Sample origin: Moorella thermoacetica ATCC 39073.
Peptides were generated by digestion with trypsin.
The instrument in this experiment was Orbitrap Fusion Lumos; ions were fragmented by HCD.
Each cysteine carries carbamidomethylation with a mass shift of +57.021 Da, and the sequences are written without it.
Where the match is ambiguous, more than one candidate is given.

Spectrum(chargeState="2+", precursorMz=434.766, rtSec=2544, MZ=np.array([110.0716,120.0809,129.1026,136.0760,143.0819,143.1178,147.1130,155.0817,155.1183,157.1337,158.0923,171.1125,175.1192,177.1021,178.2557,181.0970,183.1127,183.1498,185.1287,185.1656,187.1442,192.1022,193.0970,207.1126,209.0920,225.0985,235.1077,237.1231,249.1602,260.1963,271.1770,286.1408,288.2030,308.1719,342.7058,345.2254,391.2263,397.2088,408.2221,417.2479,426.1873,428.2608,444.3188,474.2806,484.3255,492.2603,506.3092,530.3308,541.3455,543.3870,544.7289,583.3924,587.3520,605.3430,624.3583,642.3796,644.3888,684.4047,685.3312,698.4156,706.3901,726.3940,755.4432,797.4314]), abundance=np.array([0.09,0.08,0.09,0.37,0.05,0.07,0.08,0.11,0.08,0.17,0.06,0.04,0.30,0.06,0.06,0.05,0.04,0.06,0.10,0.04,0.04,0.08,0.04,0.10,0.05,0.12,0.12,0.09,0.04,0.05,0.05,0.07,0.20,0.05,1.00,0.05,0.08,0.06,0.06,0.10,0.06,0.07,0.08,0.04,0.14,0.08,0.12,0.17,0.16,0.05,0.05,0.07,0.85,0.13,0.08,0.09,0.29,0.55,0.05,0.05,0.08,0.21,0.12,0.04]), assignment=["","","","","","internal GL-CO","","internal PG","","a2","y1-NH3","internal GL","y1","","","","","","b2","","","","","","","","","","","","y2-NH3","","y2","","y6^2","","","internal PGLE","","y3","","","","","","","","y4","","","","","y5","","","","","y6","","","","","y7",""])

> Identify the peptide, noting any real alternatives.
{"LAPGLELR": "99%"}
Looks chimeric with: YTLM(ox)IGR (2+), giving y3 = 345.2254 | y4 = 492.2603 | y5 = 605.3430 | y6 = 706.3901